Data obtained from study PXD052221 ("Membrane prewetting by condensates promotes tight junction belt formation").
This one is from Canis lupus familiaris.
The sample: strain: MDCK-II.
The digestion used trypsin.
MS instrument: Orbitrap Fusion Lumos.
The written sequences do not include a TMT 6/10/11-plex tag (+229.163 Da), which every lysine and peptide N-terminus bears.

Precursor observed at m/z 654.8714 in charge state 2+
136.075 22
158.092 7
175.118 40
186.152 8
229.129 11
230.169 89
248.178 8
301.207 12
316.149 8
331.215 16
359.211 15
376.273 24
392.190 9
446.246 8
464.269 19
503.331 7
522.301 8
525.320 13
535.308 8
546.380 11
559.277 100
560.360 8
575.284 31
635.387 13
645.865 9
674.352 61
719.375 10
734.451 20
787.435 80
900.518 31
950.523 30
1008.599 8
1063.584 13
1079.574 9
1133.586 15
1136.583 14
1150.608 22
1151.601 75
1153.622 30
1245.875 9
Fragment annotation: 175.118 = y1 +R; 522.301 = y4 +IYA; 635.387 = y5 +L; 734.451 = y6 +V; 950.523 = y8 +SE; 359.211 = b1 +E; 446.246 = b2 +S; 575.284 = b3 +E; 674.352 = b4 +V; 787.435 = b5 +L; 900.518 = b6 +I; 1063.584 = b7 +Y; 158.092 = y1-17; 229.129 = y2-17; 392.190 = y3-17; 331.215 = a1; 645.865 = parent-18^2; 316.149 = SEV internal; 136.075 = imm Y; 230.169 = whole tag
Candidate: ESEVLIYAR
How sure: 99%
PTMs: only the fixed ones
Monoisotopic mass: 1307.7288 Da
Mass error: -0.4 ppm
Observed mass: 1307.728 Da